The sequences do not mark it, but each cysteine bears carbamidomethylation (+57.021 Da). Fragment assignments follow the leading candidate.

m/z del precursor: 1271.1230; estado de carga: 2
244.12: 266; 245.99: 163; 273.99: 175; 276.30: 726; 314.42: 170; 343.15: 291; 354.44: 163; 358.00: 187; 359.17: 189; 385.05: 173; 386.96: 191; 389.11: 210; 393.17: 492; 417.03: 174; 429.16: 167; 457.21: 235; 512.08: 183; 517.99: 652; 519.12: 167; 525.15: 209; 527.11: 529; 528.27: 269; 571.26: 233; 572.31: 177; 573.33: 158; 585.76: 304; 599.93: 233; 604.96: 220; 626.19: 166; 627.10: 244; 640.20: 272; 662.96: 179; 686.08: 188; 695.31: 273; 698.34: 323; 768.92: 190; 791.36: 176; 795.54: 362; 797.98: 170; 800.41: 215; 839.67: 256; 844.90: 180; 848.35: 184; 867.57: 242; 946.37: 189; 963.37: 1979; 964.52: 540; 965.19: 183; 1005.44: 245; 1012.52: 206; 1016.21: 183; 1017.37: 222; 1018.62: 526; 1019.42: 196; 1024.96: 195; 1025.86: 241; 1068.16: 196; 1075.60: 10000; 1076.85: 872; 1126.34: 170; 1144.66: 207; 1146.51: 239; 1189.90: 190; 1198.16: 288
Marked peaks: [(276.30, "y2+"), (1005.44, "y8+"), (1018.62, "y17++"), (393.17, "b3+"), (963.37, "b8+"), (1076.85, "b9+"), (964.52, "b8+ M+1")]
Leading candidate: YNDIREGDILEAFVMQEIERT
Confidence: 99%
Mods: none
Theoretical neutral mass: 2540.2217 Da
Error: +3.8 ppm
Explained intensity: 19%
Bond coverage: 6 of 20
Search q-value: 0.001
Species: Bacillus subtilis
Order not shown by the fragments: Y1-D3, R5-D8, L10-F13, V14-E19, R20-T21

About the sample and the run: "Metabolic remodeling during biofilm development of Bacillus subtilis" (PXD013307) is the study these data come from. Taxonomy: Bacillus subtilis subsp. subtilis NCIB 3610 = ATCC 6051 = DSM 10. The sample: strain: NCIB 3610; material: pellicle biofilm cells; time: 32 h. The proteins were cleaved with trypsin. Precursor fragmentation: HCD. The fragment scans are low resolution (about ±0.5 m/z).